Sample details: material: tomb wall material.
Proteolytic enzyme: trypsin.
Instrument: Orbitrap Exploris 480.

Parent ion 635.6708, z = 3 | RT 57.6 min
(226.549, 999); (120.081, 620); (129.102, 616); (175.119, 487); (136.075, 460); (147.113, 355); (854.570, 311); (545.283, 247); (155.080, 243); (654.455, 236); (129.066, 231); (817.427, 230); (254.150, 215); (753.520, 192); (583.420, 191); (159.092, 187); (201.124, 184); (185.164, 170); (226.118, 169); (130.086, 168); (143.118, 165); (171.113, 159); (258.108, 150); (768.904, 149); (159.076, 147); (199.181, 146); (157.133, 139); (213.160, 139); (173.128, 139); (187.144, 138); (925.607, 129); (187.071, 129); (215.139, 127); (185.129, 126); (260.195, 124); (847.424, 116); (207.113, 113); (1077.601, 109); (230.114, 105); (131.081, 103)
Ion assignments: 147.113 y1 | 260.195 y2 | 187.144 y3 2+ | 1077.601 y9 | 768.904 y14 2+ | 817.427 y15 2+ | 545.283 y15 3+ | 159.076 b2 | 129.102 y1-H2O | 130.086 y1-NH3 | 254.150 b3-H2O | 131.081 a2 | 226.118 int(PGA) | 258.108 int(GAE) | 120.081 immonium F
Ranked matches:
1. GTLPGAETTGDFKEQLLK	90%
Mods: none
Formula: C84H137N21O29
Monoisotopic mass: 1903.9891 Da
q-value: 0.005
Neutral mass: 1903.991 Da
Order not shown by the fragments: G1-T2, G5-T9, G10-Q15